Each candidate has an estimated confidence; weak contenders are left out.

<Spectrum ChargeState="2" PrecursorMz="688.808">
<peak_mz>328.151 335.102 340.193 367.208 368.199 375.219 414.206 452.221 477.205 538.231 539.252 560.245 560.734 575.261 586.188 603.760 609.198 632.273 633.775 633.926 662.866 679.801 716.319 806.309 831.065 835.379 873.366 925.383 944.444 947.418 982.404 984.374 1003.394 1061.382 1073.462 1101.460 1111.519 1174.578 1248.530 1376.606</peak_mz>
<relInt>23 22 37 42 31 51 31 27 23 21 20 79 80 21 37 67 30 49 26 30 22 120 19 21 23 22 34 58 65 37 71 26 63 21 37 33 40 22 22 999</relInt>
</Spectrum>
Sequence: LGSHGSC(cam)SSEVEK - high
Elemental formula: C54H89N17O23S | Calculated monoisotopic mass: 1375.6038 Da | Intensity explained: 68% | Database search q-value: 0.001 | Protein: V-type proton ATPase subunit G 1 (Atp6v1g1, Q9CR51) | Organism: Mus musculus | Precursor neutral mass: 1375.601 Da | Peptide ends: one end was not made by the enzyme
Explained peaks: 375.219 (y3), 925.383 (y8), 982.404 (y9), 560.245 (y10(2+)), 603.760 (y11(2+)), 632.273 (y12(2+)), 452.221 (b5), 539.252 (b6), 873.366 (b9), 1101.460 (b11), 984.374 (b10-18), 1073.462 (a11), 679.801 (p-18(2+)), 1376.606 (p), 335.102 (int SC(cam)S)

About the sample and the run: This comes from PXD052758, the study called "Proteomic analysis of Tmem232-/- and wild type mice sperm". The sample was taken from Mus musculus. Experimental condition: material: sperm from caudal epididymis; time: 8 weeks old; multiplexed genotypes: Tmem232 knockout and wild type. The peptides come from proteins digested with trypsin. Note that the instrument was timsTOF Pro. The software merged each recognised isotope cluster into one peak at charge 1.